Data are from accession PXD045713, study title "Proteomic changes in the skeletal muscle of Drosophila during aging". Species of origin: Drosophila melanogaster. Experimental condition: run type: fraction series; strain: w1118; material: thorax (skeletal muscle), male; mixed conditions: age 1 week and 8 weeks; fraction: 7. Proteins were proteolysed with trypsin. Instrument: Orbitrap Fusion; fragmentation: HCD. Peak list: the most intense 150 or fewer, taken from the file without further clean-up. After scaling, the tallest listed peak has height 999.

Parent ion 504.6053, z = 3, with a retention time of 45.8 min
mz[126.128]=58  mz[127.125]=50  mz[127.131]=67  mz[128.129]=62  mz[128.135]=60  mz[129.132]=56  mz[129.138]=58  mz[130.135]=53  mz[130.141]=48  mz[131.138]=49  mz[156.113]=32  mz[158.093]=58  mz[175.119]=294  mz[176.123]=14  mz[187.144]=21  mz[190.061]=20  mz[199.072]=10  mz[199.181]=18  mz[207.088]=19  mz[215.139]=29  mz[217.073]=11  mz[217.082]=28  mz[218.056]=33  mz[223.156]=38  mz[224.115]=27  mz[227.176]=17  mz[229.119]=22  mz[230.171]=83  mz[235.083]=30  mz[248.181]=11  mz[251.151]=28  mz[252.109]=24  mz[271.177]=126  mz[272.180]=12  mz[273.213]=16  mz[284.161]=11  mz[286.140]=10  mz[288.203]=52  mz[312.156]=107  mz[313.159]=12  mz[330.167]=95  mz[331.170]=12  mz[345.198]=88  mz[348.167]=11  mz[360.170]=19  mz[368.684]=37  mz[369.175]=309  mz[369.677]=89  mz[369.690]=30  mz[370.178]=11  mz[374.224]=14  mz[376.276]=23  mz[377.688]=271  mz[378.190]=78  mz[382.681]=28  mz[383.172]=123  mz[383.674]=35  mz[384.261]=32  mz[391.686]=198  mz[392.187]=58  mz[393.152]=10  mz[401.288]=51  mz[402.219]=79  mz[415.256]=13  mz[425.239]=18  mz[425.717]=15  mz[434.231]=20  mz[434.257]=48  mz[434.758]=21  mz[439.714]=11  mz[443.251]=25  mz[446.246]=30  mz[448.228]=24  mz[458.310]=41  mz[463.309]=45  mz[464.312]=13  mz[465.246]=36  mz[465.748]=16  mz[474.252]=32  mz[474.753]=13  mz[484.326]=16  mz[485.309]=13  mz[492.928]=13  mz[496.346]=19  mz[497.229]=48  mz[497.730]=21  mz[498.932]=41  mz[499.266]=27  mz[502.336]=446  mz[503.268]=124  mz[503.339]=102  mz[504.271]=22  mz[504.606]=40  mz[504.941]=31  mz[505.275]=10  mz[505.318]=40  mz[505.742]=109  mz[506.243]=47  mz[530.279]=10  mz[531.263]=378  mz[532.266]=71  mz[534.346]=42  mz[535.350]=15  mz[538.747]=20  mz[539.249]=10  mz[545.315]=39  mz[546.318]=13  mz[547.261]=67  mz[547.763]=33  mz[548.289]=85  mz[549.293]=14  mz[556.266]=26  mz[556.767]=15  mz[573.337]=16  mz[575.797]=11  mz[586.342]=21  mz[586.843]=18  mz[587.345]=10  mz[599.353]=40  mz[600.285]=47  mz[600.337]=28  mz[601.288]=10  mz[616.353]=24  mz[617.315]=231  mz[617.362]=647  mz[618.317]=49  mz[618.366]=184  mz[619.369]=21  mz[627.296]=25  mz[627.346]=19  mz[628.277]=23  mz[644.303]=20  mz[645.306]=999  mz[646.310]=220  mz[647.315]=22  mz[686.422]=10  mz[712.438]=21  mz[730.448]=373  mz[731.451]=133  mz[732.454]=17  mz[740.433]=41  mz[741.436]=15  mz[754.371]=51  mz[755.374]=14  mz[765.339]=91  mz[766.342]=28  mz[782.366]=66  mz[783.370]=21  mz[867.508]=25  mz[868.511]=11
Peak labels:
175.119: y1 +R
288.203: y2 +L
401.288: y3 +L
502.336: y4 +T
617.362: y5 +D
730.448: y6 +L
867.508: y7 +H
434.257: y7++
345.198: b1 +(+229.16)-D
402.219: b2 +G
531.263: b3 +E
645.306: b4 +N
782.366: b5 +H
391.686: b5++
448.228: b6++ +L
556.266: b8++ +DT
158.093: y1-NH3
271.177: y2-NH3
384.261: y3-NH3
484.326: y4-H2O
485.309: y4-NH3
599.353: y5-H2O
600.337: y5-NH3
712.438: y6-H2O
575.797: y10-NH3++
627.296: b4-H2O
628.277: b4-NH3
765.339: b5-NH3
382.681: b5-H2O++
383.172: b5-NH3++
439.714: b6-NH3++
497.229: b7-NH3++
547.261: b8-H2O++
374.224: a2
617.315: a4
754.371: a5
498.932: p-NH3+++
504.606: p+++
187.144: int TL-CO
199.072: int DT-H2O
199.181: int LL-CO
215.139: int TL
217.082: int DT
223.156: int HL-CO
224.115: int NH-CO
227.176: int LL
229.119: int LD
251.151: int HL
252.109: int NH
312.156: int LDT-H2O
330.167: int LDT
443.251: int LDTL
230.171: cleaved tag
126.128: reporter
127.125: reporter
127.131: reporter
128.129: reporter
128.135: reporter
129.132: reporter
129.138: reporter
130.135: reporter
130.141: reporter
131.138: reporter
176.123: y1 isotope
272.180: y2-NH3 isotope
313.159: int LDT-H2O isotope
331.170: int LDT isotope
383.674: b5-NH3++ isotope
392.187: b5++ isotope
434.758: y7++ isotope
497.730: b7-NH3++ isotope
499.266: p-NH3+++ isotope
503.339: y4 isotope
504.941: p+++ isotope
505.275: p+++ 2nd isotope
532.266: b3 isotope
547.763: b8-H2O++ isotope
556.767: b8++ isotope
618.317: a4 isotope
618.366: y5 isotope
619.369: y5 2nd isotope
646.310: b4 isotope
647.315: b4 2nd isotope
731.451: y6 isotope
732.454: y6 2nd isotope
755.374: a5 isotope
766.342: b5-NH3 isotope
783.370: b5 isotope
868.511: y7 isotope
Best match: (+229.16)-DGENHLDTLLR
Match confidence: secure
Chemical formula: C61[13C]4H107N18[15N]O22
Bonds covered: 10 of 10
Precursor neutral mass: 1510.794 Da
Stretches of unproven order: none